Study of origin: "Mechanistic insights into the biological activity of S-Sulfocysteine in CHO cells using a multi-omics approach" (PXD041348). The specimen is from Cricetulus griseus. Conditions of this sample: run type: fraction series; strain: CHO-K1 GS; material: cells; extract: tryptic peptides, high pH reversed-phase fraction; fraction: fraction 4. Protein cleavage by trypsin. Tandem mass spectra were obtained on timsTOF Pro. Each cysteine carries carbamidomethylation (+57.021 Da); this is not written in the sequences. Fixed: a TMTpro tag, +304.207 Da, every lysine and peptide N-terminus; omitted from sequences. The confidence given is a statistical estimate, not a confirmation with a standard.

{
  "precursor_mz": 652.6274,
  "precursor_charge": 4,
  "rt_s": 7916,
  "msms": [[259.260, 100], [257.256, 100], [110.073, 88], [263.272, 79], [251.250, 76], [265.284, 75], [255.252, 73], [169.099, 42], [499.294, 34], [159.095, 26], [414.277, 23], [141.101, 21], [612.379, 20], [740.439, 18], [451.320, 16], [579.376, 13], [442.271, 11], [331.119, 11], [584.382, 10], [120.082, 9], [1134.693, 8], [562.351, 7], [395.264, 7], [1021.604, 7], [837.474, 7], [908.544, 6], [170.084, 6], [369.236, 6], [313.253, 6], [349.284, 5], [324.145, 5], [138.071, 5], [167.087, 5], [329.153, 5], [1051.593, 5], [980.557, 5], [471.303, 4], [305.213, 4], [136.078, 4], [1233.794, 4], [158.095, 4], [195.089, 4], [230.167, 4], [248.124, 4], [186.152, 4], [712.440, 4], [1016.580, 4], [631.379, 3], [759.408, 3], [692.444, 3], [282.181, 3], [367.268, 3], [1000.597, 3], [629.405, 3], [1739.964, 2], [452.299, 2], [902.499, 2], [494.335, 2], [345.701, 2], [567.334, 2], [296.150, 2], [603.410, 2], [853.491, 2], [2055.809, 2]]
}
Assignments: 110.073 is immonium H, 282.181 is int. PAL, 305.213 is intact tag, 395.264 is int. PALL, 414.277 is a1+, 442.271 is b1+, 451.320 is y1+, 471.303 is a2+, 494.335 is int. PALLV, 499.294 is b2+, 562.351 is y2-NH3+, 567.334 is y11+++, 579.376 is y2+, 584.382 is a3+, 612.379 is b3+, 712.440 is a4+, 740.439 is b4+, 837.474 is b5+, 908.544 is b6+, 980.557 is y5+, 1021.604 is b7+, 1051.593 is y6+, 1134.693 is b8+
Suggested sequence: HGLQPALLVHWAQCLQK
Estimated confidence: firm
Modifications: only the fixed ones; Error: +1.5 ppm; Matched intensity: 30%; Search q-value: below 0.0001; Neutral mass: 2606.480 Da